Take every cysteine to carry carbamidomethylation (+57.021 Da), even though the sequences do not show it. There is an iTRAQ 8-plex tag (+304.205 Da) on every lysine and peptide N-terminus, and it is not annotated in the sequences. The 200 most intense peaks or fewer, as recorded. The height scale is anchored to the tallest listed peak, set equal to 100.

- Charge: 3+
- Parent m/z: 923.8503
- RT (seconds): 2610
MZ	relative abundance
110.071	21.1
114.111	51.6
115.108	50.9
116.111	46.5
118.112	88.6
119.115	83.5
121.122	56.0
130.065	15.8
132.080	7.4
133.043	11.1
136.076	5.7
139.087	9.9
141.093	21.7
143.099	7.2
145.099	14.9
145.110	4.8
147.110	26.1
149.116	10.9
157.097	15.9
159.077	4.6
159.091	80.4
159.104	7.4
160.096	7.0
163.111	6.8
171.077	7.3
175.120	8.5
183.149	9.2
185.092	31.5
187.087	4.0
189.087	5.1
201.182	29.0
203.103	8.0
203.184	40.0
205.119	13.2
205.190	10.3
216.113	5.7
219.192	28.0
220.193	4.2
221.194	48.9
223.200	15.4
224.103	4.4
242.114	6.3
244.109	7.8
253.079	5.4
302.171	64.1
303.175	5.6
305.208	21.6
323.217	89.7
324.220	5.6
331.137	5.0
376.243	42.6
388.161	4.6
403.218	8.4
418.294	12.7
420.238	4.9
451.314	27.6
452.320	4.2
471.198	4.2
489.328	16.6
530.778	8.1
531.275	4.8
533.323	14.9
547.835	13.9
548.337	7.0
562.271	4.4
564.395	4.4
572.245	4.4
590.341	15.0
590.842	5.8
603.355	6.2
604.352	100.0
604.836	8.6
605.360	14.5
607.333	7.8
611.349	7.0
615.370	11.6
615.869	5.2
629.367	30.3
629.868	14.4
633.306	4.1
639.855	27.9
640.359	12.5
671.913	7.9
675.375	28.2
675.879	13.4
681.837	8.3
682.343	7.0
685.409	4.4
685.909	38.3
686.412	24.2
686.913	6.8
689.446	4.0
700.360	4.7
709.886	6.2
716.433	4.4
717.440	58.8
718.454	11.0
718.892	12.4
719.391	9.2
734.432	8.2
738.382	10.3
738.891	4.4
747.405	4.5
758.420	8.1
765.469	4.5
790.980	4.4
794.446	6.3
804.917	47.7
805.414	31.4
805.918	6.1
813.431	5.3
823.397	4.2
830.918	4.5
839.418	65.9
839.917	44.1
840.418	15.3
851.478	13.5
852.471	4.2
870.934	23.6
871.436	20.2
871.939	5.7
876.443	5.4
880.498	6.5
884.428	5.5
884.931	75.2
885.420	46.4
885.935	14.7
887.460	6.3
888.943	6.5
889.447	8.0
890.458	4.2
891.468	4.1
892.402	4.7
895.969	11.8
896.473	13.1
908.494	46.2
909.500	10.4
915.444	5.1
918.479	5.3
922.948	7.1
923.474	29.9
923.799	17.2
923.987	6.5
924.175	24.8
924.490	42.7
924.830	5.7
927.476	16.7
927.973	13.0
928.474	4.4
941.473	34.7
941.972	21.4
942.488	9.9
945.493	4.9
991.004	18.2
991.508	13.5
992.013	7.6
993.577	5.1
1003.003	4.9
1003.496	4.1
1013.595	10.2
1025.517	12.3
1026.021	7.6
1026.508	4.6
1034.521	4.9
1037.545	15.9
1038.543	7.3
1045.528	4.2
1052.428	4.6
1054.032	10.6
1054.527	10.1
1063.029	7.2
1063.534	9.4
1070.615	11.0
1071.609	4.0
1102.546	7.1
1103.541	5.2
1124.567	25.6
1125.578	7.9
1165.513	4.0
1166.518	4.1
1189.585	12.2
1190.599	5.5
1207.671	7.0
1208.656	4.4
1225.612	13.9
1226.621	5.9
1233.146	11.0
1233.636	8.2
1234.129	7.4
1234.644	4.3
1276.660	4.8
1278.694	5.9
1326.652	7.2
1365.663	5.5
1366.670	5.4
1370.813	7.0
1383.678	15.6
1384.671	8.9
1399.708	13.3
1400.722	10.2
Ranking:
#1 LDKEYLPISGSAEFCK [0.90]
Modifications: only the fixed ones
Monoisotopic mass: 2768.5187 Da
Intensity explained: 23%
Cleavages seen: 13 of 15
Protein: Aspartate aminotransferase (C7M84_010897, A0A3R7MVJ7)
Taxon: Penaeus vannamei
Precursor neutral mass: 2768.529 Da
Order taken from the database: K3-E4, S11-A12
Marked peaks:
- 118.112: reporter ion
- 119.115: reporter ion
- 121.122: reporter ion
- 114.111: reporter ion
- 115.108: reporter ion
- 116.111: reporter ion
- 685.909: b6 2+
- 941.473: y5-NH3
- 629.367: b5 2+
- 451.314: y1
- 686.412: b6 2+ isotope
- 533.323: b2
- 629.868: b5 2+ isotope
- 547.835: b4 2+
- 1399.708: y10
- 418.294: b1
- 1189.585: y8
- 133.043: imm. C(cam)
- 1400.722: y10 isotope
- 734.432: b7 2+
- 758.420: y3
- 1102.546: y7
- 1370.813: b6
- 611.349: y2
- 548.337: b4 2+ isotope
- 686.913: b6 2+ 2nd isotope
- 887.460: y4
- 136.076: imm. Y
- 1190.599: y8 isotope
- 1103.541: y7 isotope
- 700.360: y10 2+
- 790.980: b8 2+
- 452.320: y1 isotope
- 1045.528: y6

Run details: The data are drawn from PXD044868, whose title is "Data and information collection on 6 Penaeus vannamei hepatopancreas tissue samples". Derived from Penaeus vannamei. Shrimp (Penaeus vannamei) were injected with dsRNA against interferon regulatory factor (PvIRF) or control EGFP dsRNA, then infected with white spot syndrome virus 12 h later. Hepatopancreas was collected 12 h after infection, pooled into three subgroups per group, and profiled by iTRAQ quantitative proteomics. Proteins were digested with trypsin. The spectra were recorded on Q Exactive HF.